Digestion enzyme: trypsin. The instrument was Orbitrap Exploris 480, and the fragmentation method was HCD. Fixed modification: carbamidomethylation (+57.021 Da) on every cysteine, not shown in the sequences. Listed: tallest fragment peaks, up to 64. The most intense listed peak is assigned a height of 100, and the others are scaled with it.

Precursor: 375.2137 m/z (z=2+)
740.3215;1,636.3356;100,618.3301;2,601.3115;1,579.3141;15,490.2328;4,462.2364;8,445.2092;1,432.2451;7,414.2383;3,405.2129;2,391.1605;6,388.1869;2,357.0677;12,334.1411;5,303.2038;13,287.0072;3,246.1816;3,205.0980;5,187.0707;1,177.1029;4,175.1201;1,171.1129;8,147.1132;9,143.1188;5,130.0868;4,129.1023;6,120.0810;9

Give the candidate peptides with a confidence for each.
IGFEGVK, very high

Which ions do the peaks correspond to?
120.0810 imm. F
129.1023 y1-H2O
130.0868 y1-NH3
143.1188 a2
147.1132 y1
171.1129 b2
177.1029 GF-CO internal
187.0707 EG internal
205.0980 GF internal
246.1816 y2
303.2038 y3
334.1411 GFE internal
391.1605 GFEG internal
414.2383 y4-H2O
432.2451 y4
579.3141 y5
618.3301 y6-H2O
636.3356 y6

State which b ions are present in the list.
b2.

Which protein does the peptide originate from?
Desmoplakin (DSP, P15924), residues 2696 to 2702.

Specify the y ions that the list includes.
y1, y2, y3, y4, y5 and y6.